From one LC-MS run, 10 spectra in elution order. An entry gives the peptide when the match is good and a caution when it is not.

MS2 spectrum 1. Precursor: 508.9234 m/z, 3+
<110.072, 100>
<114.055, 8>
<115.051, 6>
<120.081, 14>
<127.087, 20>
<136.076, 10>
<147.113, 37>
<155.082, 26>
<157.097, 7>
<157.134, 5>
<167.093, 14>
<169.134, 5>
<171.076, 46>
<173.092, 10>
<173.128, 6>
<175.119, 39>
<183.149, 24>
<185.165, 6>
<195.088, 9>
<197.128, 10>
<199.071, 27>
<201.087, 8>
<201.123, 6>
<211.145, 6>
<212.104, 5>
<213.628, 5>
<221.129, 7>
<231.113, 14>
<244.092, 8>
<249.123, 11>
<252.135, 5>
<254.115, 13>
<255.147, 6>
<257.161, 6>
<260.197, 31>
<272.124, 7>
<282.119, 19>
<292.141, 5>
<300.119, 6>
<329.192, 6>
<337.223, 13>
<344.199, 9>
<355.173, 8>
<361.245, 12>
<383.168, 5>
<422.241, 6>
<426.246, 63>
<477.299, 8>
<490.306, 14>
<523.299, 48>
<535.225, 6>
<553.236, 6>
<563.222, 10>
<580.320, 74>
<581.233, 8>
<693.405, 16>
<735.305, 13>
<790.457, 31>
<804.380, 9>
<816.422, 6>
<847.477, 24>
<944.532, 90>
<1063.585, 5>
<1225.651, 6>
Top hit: (+26.02)-DGTSGHPGPIGPPGPR
Estimated probability: 90%
Ions assigned: H immonium at 110.072, a1 at 114.055, internal PG-CO at 127.087, internal PG at 155.082, internal GH-CO at 167.093, a2 at 171.076, y1 at 175.119, internal PI-CO at 183.149, internal GH at 195.088, b2 at 199.071, internal PI at 211.145, y4 2+ at 213.628, internal PGP at 252.135, y2-NH3 at 255.147, a3 at 272.124, internal SGH at 282.119, internal GHP at 292.141, b3 at 300.119, y3 at 329.192, internal TSGH at 383.168, internal PGPIG at 422.241, y4 at 426.246, y5 at 523.299, a6 at 553.236, b6-H2O at 563.222, y6 at 580.320, b6 at 581.233, y7 at 693.405, b8 at 735.305, y8 at 790.457, y9 at 847.477, y10 at 944.532, y13 at 1225.651

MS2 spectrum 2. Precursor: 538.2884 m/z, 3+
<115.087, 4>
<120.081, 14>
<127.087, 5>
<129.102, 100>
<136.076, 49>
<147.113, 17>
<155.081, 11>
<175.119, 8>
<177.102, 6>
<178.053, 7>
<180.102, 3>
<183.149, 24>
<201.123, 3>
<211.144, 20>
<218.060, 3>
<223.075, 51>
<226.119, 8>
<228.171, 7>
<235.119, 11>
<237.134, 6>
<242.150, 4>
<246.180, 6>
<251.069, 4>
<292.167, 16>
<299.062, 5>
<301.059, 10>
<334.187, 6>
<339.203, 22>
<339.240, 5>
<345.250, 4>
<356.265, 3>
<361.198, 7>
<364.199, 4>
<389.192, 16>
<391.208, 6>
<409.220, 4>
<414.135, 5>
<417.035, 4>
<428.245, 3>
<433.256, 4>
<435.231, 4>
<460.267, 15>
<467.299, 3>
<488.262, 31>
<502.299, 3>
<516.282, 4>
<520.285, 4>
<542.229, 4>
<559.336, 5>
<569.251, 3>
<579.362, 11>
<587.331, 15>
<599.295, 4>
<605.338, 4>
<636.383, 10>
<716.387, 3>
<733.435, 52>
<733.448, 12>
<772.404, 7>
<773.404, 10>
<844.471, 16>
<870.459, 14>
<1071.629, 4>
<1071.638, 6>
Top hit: C(+47.98)VYKPLQPGPHVVK
Estimated probability: 85%
Ions assigned: y1-H2O at 129.102, Y immonium at 136.076, y1 at 147.113, a2 at 223.075, y2-H2O at 228.171, y2 at 246.180, b2 at 251.069, internal PHV at 334.187, internal PLQ at 339.203, internal KPL at 339.240, y3 at 345.250, internal PGPH at 389.192, internal GPHV at 391.208, b3 at 414.135, internal PHVV at 433.256, internal KPLQ at 467.299, internal PGPHV at 488.262, internal YKPL at 502.299, b4 at 542.229, y5 at 579.362, internal PGPHVV at 587.331, y6 at 636.383, y7 at 733.435, y8-NH3 at 844.471, y10 at 1071.629

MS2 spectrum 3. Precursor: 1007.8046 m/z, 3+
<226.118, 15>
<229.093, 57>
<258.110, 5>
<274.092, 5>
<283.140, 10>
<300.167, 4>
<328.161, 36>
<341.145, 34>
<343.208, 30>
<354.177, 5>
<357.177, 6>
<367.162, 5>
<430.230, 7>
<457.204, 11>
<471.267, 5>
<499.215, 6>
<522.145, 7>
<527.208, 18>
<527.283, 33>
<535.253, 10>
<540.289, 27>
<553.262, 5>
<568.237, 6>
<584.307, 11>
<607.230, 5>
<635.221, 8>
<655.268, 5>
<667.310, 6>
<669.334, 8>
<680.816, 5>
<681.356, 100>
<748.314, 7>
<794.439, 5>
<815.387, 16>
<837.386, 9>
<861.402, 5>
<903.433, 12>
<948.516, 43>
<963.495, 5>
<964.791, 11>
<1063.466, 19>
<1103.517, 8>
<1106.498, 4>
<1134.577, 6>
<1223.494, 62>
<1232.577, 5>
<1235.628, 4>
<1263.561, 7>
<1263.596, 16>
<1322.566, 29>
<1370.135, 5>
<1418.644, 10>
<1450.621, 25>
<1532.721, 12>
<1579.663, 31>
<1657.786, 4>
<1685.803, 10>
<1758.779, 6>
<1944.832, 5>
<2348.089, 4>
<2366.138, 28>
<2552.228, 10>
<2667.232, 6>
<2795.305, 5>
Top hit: GAPGADGEPGRPGNTGPPGDEGEPGLPGPPGEK picked at isotope +1
Estimated probability: 90%
Ions assigned: b3 at 226.118, b4 at 283.140, internal PGAD at 341.145, b5 at 354.177, internal PPGD at 367.162, y4 at 430.230, internal PGADGE at 527.208, y5 at 527.283, internal PGPPGE at 535.253, y6 at 584.307, b8 at 655.268, y14-H2O 2+ at 680.816, y7 at 681.356, y8 at 794.439, y17 2+ at 815.387, y10 at 948.516, y31 3+ at 964.791, y12 at 1134.577, y15-NH3 at 1418.644, y16 at 1532.721, y25 at 2366.138, y28 at 2667.232, y30 at 2795.305

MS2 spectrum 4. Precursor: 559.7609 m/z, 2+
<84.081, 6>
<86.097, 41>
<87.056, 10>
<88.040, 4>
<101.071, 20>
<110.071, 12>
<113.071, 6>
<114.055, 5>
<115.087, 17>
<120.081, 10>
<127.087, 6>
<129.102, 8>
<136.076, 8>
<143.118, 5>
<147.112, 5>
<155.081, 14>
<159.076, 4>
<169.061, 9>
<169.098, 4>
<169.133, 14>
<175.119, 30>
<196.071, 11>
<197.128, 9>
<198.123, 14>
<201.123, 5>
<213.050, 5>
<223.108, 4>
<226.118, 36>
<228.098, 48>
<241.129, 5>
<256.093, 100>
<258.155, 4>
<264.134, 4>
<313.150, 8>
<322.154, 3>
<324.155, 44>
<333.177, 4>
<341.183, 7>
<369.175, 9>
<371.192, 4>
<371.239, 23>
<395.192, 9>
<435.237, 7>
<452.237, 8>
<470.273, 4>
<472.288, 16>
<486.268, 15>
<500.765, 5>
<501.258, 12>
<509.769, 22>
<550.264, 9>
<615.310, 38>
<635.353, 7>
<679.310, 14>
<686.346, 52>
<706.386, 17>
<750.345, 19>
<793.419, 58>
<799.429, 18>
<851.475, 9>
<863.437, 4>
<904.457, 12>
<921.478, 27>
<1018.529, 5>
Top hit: (+26.02)-DNLAEDIM(+15.99)R
Estimated probability: 85%
Ions assigned: L/I immonium at 86.097, N immonium at 87.056, D immonium at 88.040, a1 at 114.055, y1 at 175.119, a2 at 228.098, b2 at 256.093, y2-CH4SO at 258.155, y2 at 322.154, a3 at 341.183, b3 at 369.175, y3-CH4SO at 371.239, y3 at 435.237, y4-CH4SO at 486.268, y4 at 550.264, y5-CH4SO at 615.310, y5 at 679.310, y6-CH4SO at 686.346, y6 at 750.345, y7-CH4SO at 799.429, y7 at 863.437

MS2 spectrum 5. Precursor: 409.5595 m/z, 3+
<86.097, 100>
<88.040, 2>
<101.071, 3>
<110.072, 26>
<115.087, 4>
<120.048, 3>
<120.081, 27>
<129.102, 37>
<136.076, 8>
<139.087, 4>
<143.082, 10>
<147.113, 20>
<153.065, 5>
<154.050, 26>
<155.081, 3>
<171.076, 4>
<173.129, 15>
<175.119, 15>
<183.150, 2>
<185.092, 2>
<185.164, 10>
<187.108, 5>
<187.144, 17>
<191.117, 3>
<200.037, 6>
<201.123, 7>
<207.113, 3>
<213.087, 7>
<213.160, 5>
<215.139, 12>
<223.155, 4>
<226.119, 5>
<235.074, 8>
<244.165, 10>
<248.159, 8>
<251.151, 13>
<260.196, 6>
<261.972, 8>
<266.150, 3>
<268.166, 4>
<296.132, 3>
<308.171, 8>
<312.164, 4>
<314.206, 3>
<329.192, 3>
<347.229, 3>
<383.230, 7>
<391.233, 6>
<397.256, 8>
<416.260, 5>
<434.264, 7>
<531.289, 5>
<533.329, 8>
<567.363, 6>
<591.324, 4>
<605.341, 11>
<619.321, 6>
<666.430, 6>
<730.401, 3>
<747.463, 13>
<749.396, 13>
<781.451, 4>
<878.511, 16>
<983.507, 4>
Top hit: ISM(+15.99)PDVGLHLK picked at isotope +1
Estimated probability: 99%
Ions assigned: L/I immonium at 86.097, D immonium at 88.040, H immonium at 110.072, y1-H2O at 129.102, y1 at 147.113, a2 at 173.129, b2 at 201.123, y2 at 260.196, internal GLH at 308.171, y7 2+ at 391.233, y3 at 397.256, y5 at 567.363, internal PDVGLH at 619.321, y6 at 666.430, y7 at 781.451, y8 at 878.511

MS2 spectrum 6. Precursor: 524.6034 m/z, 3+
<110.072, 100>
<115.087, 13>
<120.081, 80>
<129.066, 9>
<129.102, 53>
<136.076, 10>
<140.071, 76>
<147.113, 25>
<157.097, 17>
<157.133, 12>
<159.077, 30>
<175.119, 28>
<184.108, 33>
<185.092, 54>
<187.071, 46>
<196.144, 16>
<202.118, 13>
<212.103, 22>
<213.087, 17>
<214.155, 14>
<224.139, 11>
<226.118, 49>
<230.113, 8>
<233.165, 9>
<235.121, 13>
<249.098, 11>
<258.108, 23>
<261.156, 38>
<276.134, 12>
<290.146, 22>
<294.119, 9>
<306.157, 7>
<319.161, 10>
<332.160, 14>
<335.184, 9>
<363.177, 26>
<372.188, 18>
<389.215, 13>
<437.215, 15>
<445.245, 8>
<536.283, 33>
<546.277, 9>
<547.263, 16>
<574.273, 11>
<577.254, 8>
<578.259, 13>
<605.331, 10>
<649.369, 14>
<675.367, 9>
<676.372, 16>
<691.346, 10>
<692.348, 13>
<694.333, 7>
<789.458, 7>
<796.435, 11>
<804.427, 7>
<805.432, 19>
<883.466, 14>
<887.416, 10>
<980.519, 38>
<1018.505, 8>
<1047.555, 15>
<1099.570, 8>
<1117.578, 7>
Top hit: QTPQHPSFLFQNK
Estimated probability: 99%
Ions assigned: H immonium at 110.072, F immonium at 120.081, y1-H2O at 129.102, y1 at 147.113, a2 at 202.118, b2-H2O at 212.103, b2-NH3 at 213.087, b2 at 230.113, y2 at 261.156, internal PSF at 332.160, internal PQH at 363.177, y3-NH3 at 372.188, y3 at 389.215, b4-H2O at 437.215, internal PSFL at 445.245, y4 at 536.283, internal PQHPS at 547.263, b5-H2O at 574.273, y5 at 649.369, internal PQHPSF at 694.333, y6 at 796.435, y7 at 883.466, y8 at 980.519, b9-H2O at 1018.505, y9-H2O at 1099.570, y9 at 1117.578

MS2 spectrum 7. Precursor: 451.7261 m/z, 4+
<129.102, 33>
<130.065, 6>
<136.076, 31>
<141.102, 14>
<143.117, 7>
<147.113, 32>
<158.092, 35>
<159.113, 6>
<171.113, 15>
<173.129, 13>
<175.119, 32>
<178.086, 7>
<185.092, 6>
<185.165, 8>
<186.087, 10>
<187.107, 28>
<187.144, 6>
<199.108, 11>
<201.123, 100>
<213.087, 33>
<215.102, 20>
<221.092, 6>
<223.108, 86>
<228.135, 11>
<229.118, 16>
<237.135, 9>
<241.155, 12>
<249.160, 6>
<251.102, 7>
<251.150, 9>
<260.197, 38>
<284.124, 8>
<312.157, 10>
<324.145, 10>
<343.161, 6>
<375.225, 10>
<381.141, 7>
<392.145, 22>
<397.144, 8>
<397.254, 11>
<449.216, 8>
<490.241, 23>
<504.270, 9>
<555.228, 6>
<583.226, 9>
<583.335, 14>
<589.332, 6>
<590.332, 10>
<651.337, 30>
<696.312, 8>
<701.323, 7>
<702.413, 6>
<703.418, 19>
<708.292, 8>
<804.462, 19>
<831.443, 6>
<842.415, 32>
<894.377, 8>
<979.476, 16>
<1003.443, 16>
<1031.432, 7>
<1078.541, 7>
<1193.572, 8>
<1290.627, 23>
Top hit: VDINAPDVHGSDWHLK picked at isotope +1
Estimated probability: 99%
Ions assigned: y1-H2O at 129.102, y1 at 147.113, a2 at 187.107, b2 at 215.102, y2 at 260.197, internal APD at 284.124, internal PDV at 312.157, internal DIN at 343.161, internal HGSD at 397.144, y3 at 397.254, internal PDVH at 449.216, y8 2+ at 490.241, y4 at 583.335, y7 at 842.415, y8 at 979.476, y9 at 1078.541, y10 at 1193.572, y11 at 1290.627

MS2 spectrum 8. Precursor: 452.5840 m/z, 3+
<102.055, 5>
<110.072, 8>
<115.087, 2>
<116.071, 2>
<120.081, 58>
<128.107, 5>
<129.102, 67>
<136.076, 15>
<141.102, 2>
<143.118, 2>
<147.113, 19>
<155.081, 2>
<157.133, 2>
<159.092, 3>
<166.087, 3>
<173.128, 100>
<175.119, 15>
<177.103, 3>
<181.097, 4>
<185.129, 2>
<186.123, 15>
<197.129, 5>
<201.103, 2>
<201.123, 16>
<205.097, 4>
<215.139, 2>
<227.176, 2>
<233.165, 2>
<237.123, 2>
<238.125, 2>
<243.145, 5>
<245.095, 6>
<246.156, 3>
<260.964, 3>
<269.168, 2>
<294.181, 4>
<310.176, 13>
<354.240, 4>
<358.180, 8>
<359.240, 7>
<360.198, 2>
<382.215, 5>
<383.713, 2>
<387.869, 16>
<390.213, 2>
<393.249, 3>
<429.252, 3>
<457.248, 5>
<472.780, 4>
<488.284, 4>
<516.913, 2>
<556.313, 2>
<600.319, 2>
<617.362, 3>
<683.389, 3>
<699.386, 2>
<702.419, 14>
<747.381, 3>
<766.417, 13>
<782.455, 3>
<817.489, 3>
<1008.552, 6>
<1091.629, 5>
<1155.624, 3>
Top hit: SLFGGKPM(+15.99)IVYK
Estimated probability: 50%
Ions assigned: F immonium at 120.081, y1-H2O at 129.102, Y immonium at 136.076, y1 at 147.113, a2 at 173.128, internal FG-CO at 177.103, internal GK at 186.123, b2 at 201.123, internal FG at 205.097, internal GGK at 243.145, internal PM(+15.99) at 245.095, y2 at 310.176, internal PM(+15.99)I at 358.180, internal M(+15.99)IV at 360.198, y6 2+ at 383.713, internal FGGK at 390.213, internal PM(+15.99)IV at 457.248, y6-CH4SO at 702.419, y6 at 766.417, y9 at 1008.552, y10-CH4SO at 1091.629, y10 at 1155.624

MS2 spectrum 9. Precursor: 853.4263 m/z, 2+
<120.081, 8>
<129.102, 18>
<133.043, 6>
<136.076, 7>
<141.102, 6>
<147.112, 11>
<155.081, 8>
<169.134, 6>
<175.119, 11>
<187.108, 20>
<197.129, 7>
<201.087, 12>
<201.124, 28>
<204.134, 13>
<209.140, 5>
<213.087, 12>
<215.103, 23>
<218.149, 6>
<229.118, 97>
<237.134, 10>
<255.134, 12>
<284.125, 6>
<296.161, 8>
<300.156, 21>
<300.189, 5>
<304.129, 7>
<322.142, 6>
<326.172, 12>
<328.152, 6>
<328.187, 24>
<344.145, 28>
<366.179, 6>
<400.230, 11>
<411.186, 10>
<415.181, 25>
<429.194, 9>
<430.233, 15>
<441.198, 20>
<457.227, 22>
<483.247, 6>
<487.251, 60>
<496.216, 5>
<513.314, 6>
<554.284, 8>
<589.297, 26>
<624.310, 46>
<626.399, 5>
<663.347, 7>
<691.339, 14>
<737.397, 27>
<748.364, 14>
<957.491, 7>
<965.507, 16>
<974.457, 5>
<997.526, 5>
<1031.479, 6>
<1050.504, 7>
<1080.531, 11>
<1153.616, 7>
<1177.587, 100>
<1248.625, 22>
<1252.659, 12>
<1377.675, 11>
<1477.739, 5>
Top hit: IDVEAPDIDIHGPEGK picked at isotope +1
Estimated probability: 99%
Ions assigned: y1-H2O at 129.102, y1 at 147.112, internal GP at 155.081, y2-NH3 at 187.108, internal EA at 201.087, a2 at 201.124, y2 at 204.134, internal PD at 213.087, internal DV at 215.103, b2 at 229.118, internal APD at 284.125, internal VEA at 300.156, a3 at 300.189, internal PDI at 326.172, b3 at 328.187, internal DVE at 344.145, internal DIH at 366.179, internal DVEA at 415.181, y4 at 430.233, internal PDID at 441.198, b4 at 457.227, y5 at 487.251, internal PDIDI at 554.284, y11 2+ at 589.297, y6 at 624.310, internal PDIDIH at 691.339, y7 at 737.397, y9 at 965.507, y10 at 1080.531, y11 at 1177.587, y12 at 1248.625, y13 at 1377.675

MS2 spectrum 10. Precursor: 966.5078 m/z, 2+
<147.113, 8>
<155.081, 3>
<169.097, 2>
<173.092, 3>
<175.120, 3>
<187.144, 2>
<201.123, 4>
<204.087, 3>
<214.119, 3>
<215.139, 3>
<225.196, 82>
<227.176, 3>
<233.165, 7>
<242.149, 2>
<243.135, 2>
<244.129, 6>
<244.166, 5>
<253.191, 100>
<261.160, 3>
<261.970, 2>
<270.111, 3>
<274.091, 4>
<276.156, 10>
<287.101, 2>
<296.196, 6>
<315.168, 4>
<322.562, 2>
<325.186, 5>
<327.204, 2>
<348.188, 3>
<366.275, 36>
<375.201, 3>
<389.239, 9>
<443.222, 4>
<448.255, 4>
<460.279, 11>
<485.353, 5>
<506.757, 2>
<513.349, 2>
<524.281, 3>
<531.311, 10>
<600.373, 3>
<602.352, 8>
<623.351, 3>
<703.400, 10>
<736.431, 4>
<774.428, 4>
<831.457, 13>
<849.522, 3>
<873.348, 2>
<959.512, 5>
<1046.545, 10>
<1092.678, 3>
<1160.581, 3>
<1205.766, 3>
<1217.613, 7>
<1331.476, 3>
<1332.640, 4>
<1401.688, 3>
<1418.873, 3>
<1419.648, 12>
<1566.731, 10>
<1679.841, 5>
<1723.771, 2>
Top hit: (+26.02)-LLLFSDGNSQGATAAAIEK
Estimated probability: 85%
Ions assigned: y1 at 147.113, internal AT-H2O at 155.081, internal AT at 173.092, internal AAA at 214.119, internal IE-CO at 215.139, a2 at 225.196, internal LL at 227.176, internal LF-CO at 233.165, internal IE at 243.135, internal ATA at 244.129, b2 at 253.191, internal LF at 261.160, y2 at 276.156, internal DGN at 287.101, internal ATAA at 315.168, internal AAAI at 327.204, internal LFS at 348.188, b3 at 366.275, y3 at 389.239, y4 at 460.279, b4 at 513.349, y5 at 531.311, b5 at 600.373, y6 at 602.352, y7 at 703.400, y8 at 774.428, y9 at 831.457, y10 at 959.512, y11 at 1046.545, y12 at 1160.581, y13 at 1217.613, y14 at 1332.640, b14 at 1401.688, y15 at 1419.648, y16 at 1566.731, y17 at 1679.841

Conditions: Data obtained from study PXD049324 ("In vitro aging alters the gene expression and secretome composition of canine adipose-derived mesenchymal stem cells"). The sample is from Canis lupus familiaris. Sample conditions: strain: adipose-derived mesenchymal stem cells; material: secretome (conditioned culture medium); health: healthy donor; medium: serum-free DMEM low glucose, 48 h; extract: TCA/deoxycholate protein precipitation, trypsin digest. enzyme=trypsin. The instrument in this experiment was Q Exactive Plus.